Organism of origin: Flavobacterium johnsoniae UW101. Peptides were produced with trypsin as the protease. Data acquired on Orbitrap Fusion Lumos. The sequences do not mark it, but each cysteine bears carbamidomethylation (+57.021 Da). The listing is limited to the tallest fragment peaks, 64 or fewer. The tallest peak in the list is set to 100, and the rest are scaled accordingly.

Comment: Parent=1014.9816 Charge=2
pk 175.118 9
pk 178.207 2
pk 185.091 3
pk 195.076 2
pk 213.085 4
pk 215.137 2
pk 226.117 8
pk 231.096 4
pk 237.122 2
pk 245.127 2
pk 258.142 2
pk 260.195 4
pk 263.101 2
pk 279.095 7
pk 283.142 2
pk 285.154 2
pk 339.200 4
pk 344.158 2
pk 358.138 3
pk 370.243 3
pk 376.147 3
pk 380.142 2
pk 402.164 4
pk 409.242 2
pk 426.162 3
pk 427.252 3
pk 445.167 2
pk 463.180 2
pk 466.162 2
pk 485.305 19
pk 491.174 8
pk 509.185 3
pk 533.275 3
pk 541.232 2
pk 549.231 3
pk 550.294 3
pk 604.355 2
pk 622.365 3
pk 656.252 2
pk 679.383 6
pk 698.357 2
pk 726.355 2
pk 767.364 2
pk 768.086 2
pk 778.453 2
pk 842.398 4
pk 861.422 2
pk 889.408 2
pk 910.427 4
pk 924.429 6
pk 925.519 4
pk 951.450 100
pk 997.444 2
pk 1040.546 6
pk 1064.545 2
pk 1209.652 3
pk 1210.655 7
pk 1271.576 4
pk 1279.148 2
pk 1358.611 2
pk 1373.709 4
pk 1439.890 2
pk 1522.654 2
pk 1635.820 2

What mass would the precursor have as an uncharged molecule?
From (m/z − 1.00728) × 2 we get 2027.949 Da.

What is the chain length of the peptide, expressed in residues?
17 residues long.

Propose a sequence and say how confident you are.
ETYDFYGIN[Deamidated]FVGHPQLK, probability 0.99

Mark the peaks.
213.085 b2-H2O; 231.096 b2; 260.195 y2; 339.200 internal-PQL; 370.243 y3-H2O; 376.147 b3-H2O; 380.142 internal-TYD; 426.162 internal-YDF; 485.305 y4; 491.174 b4-H2O; 509.185 b4; 622.365 y5; 656.252 b5; 679.383 y6; 778.453 y7; 925.519 y8; 1040.546 y9; 1210.655 y11; 1373.709 y12; 1635.820 y14

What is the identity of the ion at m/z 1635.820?
The annotation at m/z 1635.820 is y14, which stands for the last 14 residues (DFYGINFVGHPQLK), charge 1+.

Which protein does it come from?
NADH-quinone oxidoreductase subunit C (nuoC, A5FKI8), residues 118 to 134.